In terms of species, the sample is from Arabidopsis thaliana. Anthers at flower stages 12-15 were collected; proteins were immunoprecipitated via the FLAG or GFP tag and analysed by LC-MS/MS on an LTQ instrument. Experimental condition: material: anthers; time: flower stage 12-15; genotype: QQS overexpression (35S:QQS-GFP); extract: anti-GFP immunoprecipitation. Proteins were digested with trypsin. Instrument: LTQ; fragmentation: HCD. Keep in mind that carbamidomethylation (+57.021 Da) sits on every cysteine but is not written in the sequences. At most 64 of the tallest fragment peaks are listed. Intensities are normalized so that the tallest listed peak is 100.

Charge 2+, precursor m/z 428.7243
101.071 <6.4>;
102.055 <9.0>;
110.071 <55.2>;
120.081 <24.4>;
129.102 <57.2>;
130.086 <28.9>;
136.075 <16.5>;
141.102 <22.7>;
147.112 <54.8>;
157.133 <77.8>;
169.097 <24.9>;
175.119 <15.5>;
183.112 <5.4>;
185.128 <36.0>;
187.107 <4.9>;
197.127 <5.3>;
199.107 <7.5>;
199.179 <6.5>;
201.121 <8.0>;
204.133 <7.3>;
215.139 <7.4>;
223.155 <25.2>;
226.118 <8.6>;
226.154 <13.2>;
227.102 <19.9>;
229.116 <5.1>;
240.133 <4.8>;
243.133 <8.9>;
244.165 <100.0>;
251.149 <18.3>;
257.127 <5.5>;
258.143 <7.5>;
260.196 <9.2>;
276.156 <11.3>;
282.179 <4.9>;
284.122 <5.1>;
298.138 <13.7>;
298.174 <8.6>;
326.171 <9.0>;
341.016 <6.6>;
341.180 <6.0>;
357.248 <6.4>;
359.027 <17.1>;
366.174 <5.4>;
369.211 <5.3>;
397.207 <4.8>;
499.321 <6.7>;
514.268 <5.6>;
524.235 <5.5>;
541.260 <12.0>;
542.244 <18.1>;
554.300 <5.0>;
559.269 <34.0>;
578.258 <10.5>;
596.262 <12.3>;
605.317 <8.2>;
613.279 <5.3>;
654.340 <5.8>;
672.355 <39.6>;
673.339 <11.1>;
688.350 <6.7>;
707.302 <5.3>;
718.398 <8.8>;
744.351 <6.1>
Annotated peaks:
y1 +K: 147.112
y2 +P: 244.165
y6: 688.350
b2 +AP: 169.097
b3 +E: 298.138
b4 +V: 397.207
b6 +TD: 613.279
y1-18: 129.102
y1-17: 130.086
y2-18: 226.154
y3-18: 341.180
a2: 141.102
a4: 369.211
int(PEV): 326.171
int(PEVTD): 542.244
imm E: 102.055
Matches: {"APEVTDPK": "high, 95%"}
Modified residues: none | Calculated mass: 855.4338 Da | Precursor error: +0.3 ppm | Intensity explained: 37% | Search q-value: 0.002 | Neutral mass: 855.434 Da